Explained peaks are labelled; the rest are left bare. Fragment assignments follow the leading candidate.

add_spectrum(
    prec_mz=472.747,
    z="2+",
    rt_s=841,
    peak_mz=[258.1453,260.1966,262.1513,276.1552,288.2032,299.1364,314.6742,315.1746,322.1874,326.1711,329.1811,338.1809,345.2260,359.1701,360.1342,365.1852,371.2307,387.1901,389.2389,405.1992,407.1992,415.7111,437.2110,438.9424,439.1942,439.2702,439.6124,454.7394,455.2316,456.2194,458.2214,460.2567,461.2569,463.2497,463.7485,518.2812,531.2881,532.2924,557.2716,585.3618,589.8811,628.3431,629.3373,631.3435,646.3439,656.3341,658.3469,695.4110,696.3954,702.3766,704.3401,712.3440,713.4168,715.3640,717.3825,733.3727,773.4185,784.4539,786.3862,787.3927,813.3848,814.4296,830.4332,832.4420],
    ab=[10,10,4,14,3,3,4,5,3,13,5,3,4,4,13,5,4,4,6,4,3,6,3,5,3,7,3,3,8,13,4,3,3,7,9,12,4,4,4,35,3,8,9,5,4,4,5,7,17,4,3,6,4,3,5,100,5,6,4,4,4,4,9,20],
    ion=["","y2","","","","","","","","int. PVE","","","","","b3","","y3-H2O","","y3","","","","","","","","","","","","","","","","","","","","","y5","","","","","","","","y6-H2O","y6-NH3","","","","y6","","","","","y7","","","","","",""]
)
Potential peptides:
1) C[Carbamidomethyl]AQPVELK (99%)
Modifications: carbamidomethylation on C1
Formula: C40H69N11O13S
Monoisotopic mass: 943.4797 Da
Cleavages seen: 5 of 7
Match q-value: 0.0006
Protein's organism: Myxococcus xanthus
Measured neutral mass: 943.479 Da
Stretches of unproven order: P4-V5, L7-K8
Likely also present: LVSQLEEK (2+, m/z 473.27): y2 276.1552; y3 405.1992; y4 518.2812; y5 646.3439; y6 733.3727; y7 832.4420

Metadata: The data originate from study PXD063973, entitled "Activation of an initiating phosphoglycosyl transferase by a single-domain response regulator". The biological material was derived from Myxococcus xanthus DK 1622. Recorded for this sample: strain: DK1622 background; material: cells. Digestion protease: trypsin. Fragmentation: HCD; instrument: Orbitrap Exploris 480.